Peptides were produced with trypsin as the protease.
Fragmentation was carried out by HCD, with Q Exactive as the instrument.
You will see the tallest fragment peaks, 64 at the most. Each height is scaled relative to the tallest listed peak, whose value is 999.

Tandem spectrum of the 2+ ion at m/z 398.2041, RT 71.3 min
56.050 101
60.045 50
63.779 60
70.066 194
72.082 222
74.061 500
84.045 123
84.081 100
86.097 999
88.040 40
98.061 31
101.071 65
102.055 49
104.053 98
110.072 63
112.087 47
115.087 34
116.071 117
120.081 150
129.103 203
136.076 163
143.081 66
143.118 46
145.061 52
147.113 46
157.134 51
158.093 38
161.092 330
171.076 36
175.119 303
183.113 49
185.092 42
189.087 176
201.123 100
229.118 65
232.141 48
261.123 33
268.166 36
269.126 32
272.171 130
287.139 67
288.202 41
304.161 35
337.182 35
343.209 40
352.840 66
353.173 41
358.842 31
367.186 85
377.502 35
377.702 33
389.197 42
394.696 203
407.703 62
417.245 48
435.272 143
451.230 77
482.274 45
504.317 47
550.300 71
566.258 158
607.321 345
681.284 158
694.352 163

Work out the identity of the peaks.
y1 +R 175.119
y2 +I 288.202
y3 +F 435.272
y4 +D 550.300
y5 +G 607.321
y5^2+ 304.161
y6 +S 694.352
b2 +TS 189.087
y1-NH3 158.093
b2-H2O 171.076
a1 74.061
a2 161.092
parent-H2O^2+ 389.197
internal-SG 145.061
immonium S 60.045
immonium L/I 86.097
immonium D 88.040
immonium R-NH3 112.087
immonium F 120.081

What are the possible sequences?
1. TSGDFIR	secure

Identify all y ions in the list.
y1, y2, y3, y4, y5 and y6.

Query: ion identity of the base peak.
mz=86.097; ion=immonium L/I; description=the immonium ion of leucine or isoleucine

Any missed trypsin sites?
No missed cleavages.